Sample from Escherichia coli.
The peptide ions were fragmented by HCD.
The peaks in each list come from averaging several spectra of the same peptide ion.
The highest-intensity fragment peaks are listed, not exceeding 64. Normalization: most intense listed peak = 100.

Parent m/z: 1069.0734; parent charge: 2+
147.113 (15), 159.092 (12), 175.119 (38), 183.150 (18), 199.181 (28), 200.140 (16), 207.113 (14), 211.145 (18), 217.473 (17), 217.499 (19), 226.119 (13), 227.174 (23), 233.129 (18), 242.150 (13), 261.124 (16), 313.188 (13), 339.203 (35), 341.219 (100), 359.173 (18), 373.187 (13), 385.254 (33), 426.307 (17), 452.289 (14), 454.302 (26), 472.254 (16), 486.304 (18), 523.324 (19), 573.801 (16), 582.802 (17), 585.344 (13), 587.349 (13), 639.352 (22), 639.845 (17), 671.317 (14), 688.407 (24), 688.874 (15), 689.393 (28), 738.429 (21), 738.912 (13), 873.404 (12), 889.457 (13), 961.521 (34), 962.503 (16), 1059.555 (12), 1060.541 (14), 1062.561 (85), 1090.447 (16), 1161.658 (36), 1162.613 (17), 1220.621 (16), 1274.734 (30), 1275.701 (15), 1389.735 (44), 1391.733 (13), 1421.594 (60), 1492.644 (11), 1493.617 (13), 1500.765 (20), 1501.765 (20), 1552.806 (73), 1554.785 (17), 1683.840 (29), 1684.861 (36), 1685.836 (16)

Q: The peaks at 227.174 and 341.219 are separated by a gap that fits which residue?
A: The two peaks differ by 114.045; this matches asparagine (N), residue mass 114.043.

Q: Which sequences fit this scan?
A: {"LINLMYDLVTC[Carbamidomethyl]LTTTPLR": "confident, 99%"}

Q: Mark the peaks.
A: 341.219: b3; 1062.561: y9; 1552.806: y13; 1389.735: y12; 175.119: y1; 1684.861: y14+i; 961.521: y8; 385.254: y3; 1274.734: y11; 1683.840: y14; 199.181: a2; 454.302: b4; 688.407: y6; 227.174: b2; 211.145: int PL; 486.304: y4; 183.150: int PL-CO; 359.173: int NLM; 426.307: a4; 472.254: int INLM; 1060.541: p-NH3(2+); 585.344: b5; 587.349: y5

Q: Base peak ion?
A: The annotation at m/z 341.219 is b3, which stands for the first 3 residues (LIN), charge 1+.

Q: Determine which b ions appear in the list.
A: b2, b3, b4 and b5.